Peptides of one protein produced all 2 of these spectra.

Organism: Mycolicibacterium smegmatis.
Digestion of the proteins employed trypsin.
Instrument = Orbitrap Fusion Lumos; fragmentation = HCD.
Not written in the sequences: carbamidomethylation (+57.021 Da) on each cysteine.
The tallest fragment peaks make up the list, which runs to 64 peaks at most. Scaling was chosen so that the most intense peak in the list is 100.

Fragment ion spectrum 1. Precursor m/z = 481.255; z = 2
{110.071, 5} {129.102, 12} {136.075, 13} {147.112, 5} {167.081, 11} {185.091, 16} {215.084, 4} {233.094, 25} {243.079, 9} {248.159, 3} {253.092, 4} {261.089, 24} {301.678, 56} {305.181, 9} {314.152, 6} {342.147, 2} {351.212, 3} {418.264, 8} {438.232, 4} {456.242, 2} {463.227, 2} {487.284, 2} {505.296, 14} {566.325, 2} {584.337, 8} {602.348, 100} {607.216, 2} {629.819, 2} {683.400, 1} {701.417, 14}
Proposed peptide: EMVPSLGTK [99%]
Explained peaks:
147.112,y1
248.159,y2
305.181,y3
418.264,y4
505.296,y5
602.348,y6
301.678,y6 2+
701.417,y7
351.212,y7 2+
261.089,b2
129.102,y1-H2O
487.284,y5-H2O
584.337,y6-H2O
683.400,y7-H2O
243.079,b2-H2O
342.147,b3-H2O
233.094,a2
167.081,int(PS-H2O)
185.091,int(PS)
456.242,int(PSLGT)

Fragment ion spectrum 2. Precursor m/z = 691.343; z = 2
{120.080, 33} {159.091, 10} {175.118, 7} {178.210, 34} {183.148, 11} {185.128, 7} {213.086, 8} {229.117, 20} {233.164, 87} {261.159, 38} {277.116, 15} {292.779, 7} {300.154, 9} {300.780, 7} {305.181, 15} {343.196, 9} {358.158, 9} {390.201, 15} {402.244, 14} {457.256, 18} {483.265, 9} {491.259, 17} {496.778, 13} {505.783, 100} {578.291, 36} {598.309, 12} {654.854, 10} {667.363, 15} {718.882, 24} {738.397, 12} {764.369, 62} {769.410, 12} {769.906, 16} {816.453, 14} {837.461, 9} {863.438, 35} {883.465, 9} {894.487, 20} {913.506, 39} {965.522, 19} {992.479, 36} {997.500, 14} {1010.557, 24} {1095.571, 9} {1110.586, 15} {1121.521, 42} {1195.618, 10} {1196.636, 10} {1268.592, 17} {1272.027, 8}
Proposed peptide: LFEEVWSWGTK [99%]
Explained peaks:
305.181,y3
491.259,y4
578.291,y5
764.369,y6
863.438,y7
992.479,y8
1121.521,y9
1268.592,y10
261.159,b2
390.201,b3
233.164,a2
277.116,int(FE)
358.158,int(EEV)
120.080,immonium F
159.091,immonium W
Likely also present: LDANADRLAGLLTGALTEAGVAHQVQR (4+, m/z 690.87): y1 175.118, b2 229.117, b3 300.154, y3 402.244, y5 667.363, y6 738.397, y7 837.461, y8 894.487, y9 965.522, b10 997.500, b11 1110.586, y11 1195.618

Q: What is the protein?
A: Probable malate:quinone oxidoreductase (mqo, A0QVL2).

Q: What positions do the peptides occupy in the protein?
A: EMVPSLGTK (465-473), LFEEVWSWGTK (480-490).

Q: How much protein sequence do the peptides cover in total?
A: Coverage by residue: 20 of 510 (4%).